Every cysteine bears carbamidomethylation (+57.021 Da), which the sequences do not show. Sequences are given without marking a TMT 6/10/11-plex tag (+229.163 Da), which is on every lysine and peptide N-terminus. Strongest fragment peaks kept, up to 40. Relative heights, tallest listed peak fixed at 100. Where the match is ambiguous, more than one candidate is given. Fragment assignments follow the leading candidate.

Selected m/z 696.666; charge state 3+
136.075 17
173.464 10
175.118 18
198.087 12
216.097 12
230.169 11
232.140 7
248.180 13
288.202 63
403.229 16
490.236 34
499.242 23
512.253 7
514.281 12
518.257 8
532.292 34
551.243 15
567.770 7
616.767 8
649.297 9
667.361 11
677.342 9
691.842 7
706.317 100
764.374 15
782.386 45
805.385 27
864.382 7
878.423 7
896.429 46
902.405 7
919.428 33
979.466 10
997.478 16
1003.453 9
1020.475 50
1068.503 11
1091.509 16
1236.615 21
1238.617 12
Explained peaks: 175.118 -> y1 +R; 288.202 -> y2 +L; 403.229 -> y3 +D; 518.257 -> y4 +D; 649.297 -> y5 +M; 706.317 -> y6 +G; 805.385 -> y7 +V; 919.428 -> y8 +N; 1020.475 -> y9 +T; 1091.509 -> y10 +A; 532.292 -> b3 +NTS; 782.386 -> b5 +YS; 896.429 -> b6 +N; 997.478 -> b7 +T; 902.405 -> y8-NH3; 1003.453 -> y9-NH3; 864.382 -> y16-NH3++; 514.281 -> b3-H2O; 677.342 -> b4-H2O; 764.374 -> b5-H2O; 878.423 -> b6-H2O; 979.466 -> b7-H2O; 198.087 -> internal NT-H2O; 216.097 -> internal NT; 136.075 -> immonium Y; 230.169 -> whole tag
Best hit: NTSYSNTATNVGMDDLR
Probability: 0.99
Modified residues: only the fixed ones
Formula: C82[13C]4H139N24[15N]O33S
Theoretical neutral mass: 2086.9792 Da
Explained intensity: 77%
Backbone bonds with an ion: 13 of 16
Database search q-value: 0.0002
Protein's organism: Chaetomium thermophilum
Measured neutral mass: 2086.976 Da
Order not shown by the fragments: N1-S3, Y4-S5

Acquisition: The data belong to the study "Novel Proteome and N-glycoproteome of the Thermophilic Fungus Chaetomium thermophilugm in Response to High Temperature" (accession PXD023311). Taxon: Thermochaetoides thermophila. Sample conditions: strain: CGMCC 3.17990; material: mycelium; medium: CCM medium; time: 3 days growth; temperature: 30, 50 and 55 °C mixed in one TMT set; fraction: 10. Proteins were cut into peptides with trypsin. Spectra were recorded on Q Exactive Plus using HCD fragmentation.